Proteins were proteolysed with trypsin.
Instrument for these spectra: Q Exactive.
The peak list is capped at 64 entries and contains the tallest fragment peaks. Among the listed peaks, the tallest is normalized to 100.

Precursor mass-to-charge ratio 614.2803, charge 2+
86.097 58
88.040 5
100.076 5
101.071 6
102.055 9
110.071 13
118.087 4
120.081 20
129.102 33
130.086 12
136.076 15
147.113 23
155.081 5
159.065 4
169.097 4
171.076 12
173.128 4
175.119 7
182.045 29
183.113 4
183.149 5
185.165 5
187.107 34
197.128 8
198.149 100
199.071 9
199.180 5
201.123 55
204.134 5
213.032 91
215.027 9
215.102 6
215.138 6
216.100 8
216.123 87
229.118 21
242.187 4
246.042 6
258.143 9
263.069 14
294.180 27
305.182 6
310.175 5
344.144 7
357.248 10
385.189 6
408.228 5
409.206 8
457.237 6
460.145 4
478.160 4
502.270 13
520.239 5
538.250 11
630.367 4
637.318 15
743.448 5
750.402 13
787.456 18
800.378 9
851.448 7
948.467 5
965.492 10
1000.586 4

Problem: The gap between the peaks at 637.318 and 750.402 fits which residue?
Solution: It works out to 113.084, which fits leucine or isoleucine (L/I) (residue mass 113.084).

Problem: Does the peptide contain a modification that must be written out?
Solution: The answer is yes: oxidation on M2.

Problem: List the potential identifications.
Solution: {"DM[Oxidation]NTLVEDFK": 0.99}

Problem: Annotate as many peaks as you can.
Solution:
86.097	imm L/I
88.040	a1
102.055	imm E
120.081	imm F
129.102	y1-H2O
130.086	y1-NH3
147.113	y1
199.071	b2-CH4SO
263.069	b2
294.180	y2
344.144	internal VED
409.206	y3
460.145	b4-H2O
478.160	b4
520.239	y4-H2O
538.250	y4
637.318	y5
750.402	y6
851.448	y7
948.467	y8-NH3
965.492	y8

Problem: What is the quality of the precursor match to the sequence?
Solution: Error in ppm: -2.3 (calculated m/z 614.2817).

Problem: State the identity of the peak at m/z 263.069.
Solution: At m/z 263.069: b2, corresponding to the first 2 residues (DM), charge 1+.

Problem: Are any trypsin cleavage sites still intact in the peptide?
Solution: Zero.